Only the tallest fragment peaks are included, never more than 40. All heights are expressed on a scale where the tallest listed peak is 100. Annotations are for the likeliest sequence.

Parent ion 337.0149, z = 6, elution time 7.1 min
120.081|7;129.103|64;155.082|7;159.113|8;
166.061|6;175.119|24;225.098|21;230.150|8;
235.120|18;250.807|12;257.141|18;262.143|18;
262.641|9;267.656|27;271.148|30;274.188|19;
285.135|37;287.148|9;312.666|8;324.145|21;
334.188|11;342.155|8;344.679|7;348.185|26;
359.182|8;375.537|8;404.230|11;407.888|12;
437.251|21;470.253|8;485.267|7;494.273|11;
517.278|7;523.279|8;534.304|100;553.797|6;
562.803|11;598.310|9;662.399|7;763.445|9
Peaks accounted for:
175.12 y1 +R
274.19 y2 +V
437.25 y3 +Y
534.30 y4 +P
267.66 y4 2+
662.40 y5 +K
763.45 y6 +T
494.27 y8 2+ +SH
562.80 y9 2+ +H
375.54 y9 3+
407.89 y10 3+ +P
285.14 b2 +HF
342.16 b3 +G
470.25 b4 +K
271.15 b5 2+ +A
348.19 b7 2+ +PG
517.28 y4-NH3
485.27 y8-H2O 2+
553.80 y9-H2O 2+
324.15 b3-H2O
523.28 b5-H2O
262.14 b5-H2O 2+
257.14 a2
155.08 int. PG
225.10 int. HS
230.15 int. TK
235.12 int. PH
404.23 int. FGKA
120.08 imm. F
Shortlist: {"HFGKAPGTPHSHTKPYVR": 0.99}
Modifications: none; Formula: C92H137N29O23; Monoisotopic mass: 2016.0442 Da; Precursor mass error: +0.8 ppm; Intensity explained: 77%; Protein's organism: Mus musculus; Precursor neutral mass: 2016.046 Da; Order not shown by the fragments: H1-F2, P6-G7, S11-H12

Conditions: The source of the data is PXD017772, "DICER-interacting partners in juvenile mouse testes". The sample material stems from Mus musculus. The sample: material: testis lysate; time: 17-18 days postpartum; treatment: anti-DICER immunoprecipitation; extract: immunoprecipitate, on-bead trypsin digest. Protease for the digest: trypsin. Recorded with HCD fragmentation (instrument: Q Exactive HF-X).